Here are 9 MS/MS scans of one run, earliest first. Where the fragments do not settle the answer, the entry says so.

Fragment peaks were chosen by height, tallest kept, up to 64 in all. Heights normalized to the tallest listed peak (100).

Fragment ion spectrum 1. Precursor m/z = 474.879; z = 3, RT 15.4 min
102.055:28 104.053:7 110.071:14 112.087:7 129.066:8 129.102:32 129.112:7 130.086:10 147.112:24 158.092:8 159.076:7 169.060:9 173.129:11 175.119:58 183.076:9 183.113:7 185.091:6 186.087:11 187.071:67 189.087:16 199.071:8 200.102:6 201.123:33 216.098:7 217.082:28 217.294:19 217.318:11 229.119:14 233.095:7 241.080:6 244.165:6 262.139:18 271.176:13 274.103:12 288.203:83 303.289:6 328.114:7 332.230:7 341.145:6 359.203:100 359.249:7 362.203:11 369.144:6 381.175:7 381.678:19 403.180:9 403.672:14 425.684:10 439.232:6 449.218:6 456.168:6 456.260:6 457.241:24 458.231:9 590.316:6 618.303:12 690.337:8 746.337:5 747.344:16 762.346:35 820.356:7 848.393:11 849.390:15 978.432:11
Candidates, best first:
* VESEESGDEEGKK | 90%
Fragment matches: 102.055 (imm E); 129.102 (y(1)-H2O); 130.086 (y(1)-NH3); 147.112 (y(1)); 201.123 (a(2)); 229.119 (b(2)); 332.230 (y(3)); 381.678 (y(7) 2+); 590.316 (y(5)); 849.390 (y(8)); 978.432 (y(9))

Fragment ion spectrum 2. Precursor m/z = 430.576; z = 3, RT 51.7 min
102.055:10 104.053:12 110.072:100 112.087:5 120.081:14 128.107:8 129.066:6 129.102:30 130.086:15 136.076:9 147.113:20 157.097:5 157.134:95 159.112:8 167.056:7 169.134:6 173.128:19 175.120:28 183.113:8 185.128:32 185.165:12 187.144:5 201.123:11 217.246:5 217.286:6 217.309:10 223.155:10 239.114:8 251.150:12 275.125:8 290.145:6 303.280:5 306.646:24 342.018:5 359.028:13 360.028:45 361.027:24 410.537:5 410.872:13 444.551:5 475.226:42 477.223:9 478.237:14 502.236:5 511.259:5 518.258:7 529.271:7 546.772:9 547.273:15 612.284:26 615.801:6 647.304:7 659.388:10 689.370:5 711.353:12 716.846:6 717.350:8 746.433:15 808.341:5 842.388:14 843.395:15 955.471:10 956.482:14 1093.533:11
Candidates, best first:
* KLKEEMEGVVK | 55%
* something else | 45%
Fragment matches: 102.055 (imm E); 104.053 (imm M); 129.102 (y(1)-H2O); 130.086 (y(1)-NH3); 147.113 (y(1)); 173.128 (y(3) 2+)

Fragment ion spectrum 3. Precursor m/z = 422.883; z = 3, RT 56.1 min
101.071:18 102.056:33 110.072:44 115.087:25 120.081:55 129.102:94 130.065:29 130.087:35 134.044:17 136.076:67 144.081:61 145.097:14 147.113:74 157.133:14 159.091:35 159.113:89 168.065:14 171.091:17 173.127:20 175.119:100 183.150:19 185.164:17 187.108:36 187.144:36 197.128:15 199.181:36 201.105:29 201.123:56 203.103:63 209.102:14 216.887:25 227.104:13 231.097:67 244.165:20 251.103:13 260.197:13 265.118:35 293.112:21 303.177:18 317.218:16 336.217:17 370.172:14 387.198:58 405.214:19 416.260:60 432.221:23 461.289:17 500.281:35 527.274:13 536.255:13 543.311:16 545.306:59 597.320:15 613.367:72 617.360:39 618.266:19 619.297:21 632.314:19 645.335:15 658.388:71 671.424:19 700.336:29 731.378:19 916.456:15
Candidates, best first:
* AAAHGQWELQR | 99%
Fragment matches: 101.071 (imm Q); 102.056 (imm E); 110.072 (imm H); 115.087 (a(2)); 159.091 (imm W); 175.119 (y(1)); 303.177 (y(2)); 416.260 (y(3)); 527.274 (y(8) 2+); 536.255 (b(6)); 545.306 (y(4)); 731.378 (y(5)); 916.456 (y(7))

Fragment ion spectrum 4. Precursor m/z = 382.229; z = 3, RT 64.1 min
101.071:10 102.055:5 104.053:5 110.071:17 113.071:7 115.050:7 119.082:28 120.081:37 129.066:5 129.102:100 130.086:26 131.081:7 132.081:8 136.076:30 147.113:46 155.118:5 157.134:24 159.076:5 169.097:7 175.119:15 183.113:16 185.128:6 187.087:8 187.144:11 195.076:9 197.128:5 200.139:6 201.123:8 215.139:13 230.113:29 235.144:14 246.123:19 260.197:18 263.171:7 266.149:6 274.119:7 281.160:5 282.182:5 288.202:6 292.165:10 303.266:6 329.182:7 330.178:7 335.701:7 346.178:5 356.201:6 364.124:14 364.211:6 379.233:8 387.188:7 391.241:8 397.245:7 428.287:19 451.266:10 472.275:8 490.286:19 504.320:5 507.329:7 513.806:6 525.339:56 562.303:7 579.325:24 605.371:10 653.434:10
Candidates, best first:
* TQVYKPPALK | 99%
Fragment matches: 101.071 (imm Q); 129.102 (y(1)-H2O); 130.086 (y(1)-NH3); 136.076 (imm Y); 147.113 (y(1)); 230.113 (b(2)); 260.197 (y(2)); 263.171 (y(5) 2+); 266.149 (int(PPA)); 282.182 (int(PAL)); 329.182 (b(3)); 379.233 (int(PPAL)); 428.287 (y(4)); 513.806 (y(9)-NH3 2+); 525.339 (y(5)); 653.434 (y(6))

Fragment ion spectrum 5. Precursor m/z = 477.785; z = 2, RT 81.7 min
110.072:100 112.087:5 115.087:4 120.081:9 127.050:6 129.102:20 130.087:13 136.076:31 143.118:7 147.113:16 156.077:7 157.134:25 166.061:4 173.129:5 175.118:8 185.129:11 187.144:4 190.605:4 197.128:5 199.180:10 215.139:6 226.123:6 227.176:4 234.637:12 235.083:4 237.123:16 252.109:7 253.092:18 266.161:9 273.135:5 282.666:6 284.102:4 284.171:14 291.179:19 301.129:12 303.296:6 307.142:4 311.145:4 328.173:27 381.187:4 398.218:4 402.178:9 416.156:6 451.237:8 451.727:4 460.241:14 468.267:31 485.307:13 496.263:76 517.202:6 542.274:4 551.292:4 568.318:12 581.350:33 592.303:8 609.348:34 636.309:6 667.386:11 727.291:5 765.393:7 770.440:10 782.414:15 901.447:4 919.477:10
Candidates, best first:
* AIAVDPIAGK | 90%
Fragment matches: 129.102 (y(1)-H2O); 130.087 (y(1)-NH3); 147.113 (y(1)); 157.134 (a(2)); 185.129 (b(2)); 485.307 (y(5)); 770.440 (y(8))
Probable second peptide in the scan: GNRPAILTYHDVGLNHK (4+, m/z 477.01): 284.171 (y(2)); 328.173 (b(3)); 496.263 (b(5)); 568.318 (y(5)); 609.348 (b(6)); 667.386 (y(6)); 782.414 (y(7)); 919.477 (y(8))

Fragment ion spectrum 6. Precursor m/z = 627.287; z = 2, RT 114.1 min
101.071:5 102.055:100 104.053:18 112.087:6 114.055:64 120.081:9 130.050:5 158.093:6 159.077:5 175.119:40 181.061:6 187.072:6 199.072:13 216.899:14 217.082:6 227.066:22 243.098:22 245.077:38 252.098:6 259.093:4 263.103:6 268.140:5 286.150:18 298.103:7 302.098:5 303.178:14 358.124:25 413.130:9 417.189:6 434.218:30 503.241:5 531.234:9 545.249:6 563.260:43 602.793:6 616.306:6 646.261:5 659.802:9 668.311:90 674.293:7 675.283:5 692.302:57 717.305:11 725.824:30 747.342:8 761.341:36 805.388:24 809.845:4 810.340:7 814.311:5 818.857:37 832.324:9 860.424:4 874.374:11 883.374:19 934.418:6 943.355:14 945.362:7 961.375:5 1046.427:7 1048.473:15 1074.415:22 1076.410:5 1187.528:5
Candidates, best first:
* FDMLMSPEGAR | 90%
Fragment matches: 102.055 (imm E); 104.053 (imm M); 112.087 (imm R-NH3); 120.081 (imm F); 158.093 (y(1)-NH3); 175.119 (y(1)); 263.103 (b(2)); 286.150 (y(3)-NH3); 303.178 (y(3)); 616.306 (y(6)); 747.342 (y(7)); 860.424 (y(8))

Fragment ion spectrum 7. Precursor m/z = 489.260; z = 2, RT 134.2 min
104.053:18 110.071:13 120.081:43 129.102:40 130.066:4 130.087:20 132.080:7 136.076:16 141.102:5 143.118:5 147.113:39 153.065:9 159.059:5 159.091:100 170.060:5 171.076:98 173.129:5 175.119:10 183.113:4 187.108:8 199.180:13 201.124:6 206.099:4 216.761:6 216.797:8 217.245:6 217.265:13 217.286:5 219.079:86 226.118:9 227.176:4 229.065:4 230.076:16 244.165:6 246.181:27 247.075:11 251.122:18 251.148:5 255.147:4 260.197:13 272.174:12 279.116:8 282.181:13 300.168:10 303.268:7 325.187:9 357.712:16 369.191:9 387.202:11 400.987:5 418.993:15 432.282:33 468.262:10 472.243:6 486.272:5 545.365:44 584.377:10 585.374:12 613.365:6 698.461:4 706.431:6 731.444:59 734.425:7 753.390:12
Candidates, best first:
* DMWLSVVK | 99%
Fragment matches: 104.053 (imm M); 129.102 (y(1)-H2O); 130.087 (y(1)-NH3); 147.113 (y(1)); 159.091 (imm W); 173.129 (int(LS-CO)); 183.113 (int(LS-H2O)); 187.108 (int(SV)); 201.124 (int(LS)); 219.079 (a(2)); 229.065 (b(2)-H2O); 246.181 (y(2)); 247.075 (b(2)); 272.174 (int(WL-CO)); 300.168 (int(WL)); 357.712 (y(6)-NH3 2+); 369.191 (int(WLS-H2O)); 387.202 (int(WLS)); 432.282 (y(4)); 486.272 (int(WLSV)); 545.365 (y(5)); 731.444 (y(6))

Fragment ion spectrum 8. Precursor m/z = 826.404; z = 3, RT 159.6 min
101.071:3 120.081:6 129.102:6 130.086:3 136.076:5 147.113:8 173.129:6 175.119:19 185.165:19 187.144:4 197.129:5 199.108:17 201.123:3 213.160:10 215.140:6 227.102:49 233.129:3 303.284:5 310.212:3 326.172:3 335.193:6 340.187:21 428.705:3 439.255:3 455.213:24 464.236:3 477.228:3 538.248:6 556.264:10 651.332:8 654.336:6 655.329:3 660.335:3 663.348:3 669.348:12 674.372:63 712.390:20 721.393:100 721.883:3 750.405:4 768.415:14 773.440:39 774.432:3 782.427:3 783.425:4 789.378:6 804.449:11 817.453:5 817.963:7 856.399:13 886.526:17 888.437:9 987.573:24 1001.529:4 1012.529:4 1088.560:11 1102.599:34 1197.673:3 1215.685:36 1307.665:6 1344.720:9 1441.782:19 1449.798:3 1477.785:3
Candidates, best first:
* HSQSLTMAPYSSVSLVEQLEDR | 90%
Fragment matches: 101.071 (imm Q); 136.076 (imm Y); 175.119 (y(1)); 428.705 (b(8) 2+); 477.228 (b(9) 2+); 660.335 (y(5)); 789.378 (y(6)); 856.399 (b(8)); 888.437 (y(7)); 1001.529 (y(8)); 1088.560 (y(9))

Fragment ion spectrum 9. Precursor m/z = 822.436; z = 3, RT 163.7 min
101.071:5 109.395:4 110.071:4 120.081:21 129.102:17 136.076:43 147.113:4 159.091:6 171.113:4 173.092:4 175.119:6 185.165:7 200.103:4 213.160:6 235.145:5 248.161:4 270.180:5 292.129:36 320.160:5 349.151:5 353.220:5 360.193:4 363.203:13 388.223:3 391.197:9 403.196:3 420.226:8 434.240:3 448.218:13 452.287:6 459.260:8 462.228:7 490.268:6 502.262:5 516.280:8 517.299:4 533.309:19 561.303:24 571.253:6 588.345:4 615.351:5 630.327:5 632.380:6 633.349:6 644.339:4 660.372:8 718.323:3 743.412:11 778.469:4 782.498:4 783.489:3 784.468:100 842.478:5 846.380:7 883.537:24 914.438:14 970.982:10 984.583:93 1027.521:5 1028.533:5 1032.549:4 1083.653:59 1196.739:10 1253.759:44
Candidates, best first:
* VLAQLLGMVC[Carbamidomethyl]DVRPQVHPNYR | 90%
Fragment matches: 101.071 (imm Q); 110.071 (imm H); 136.076 (imm Y); 175.119 (y(1)); 185.165 (a(2)); 213.160 (b(2)); 633.349 (y(10) 2+); 914.438 (y(15) 2+); 970.982 (y(16) 2+); 1027.521 (y(17) 2+)
Probable second peptide in the scan: AGYVGLVTVPVATLAGR (2+, m/z 822.48): 292.129 (b(3)); 391.197 (b(4)); 448.218 (b(5)); 561.303 (b(6)); 588.345 (y(6)); 660.372 (b(7)); 784.468 (y(8)); 883.537 (y(9)); 984.583 (y(10)); 1083.653 (y(11)); 1196.739 (y(12)); 1253.759 (y(13))

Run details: Material from Homo sapiens was analysed. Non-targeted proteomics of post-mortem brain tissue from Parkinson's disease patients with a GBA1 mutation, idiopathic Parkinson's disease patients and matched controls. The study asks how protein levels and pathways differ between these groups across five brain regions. Experimental condition: material: brain tissue; clinical group: control. Protease: trypsin. Instrument: Q Exactive HF (fragmentation by HCD).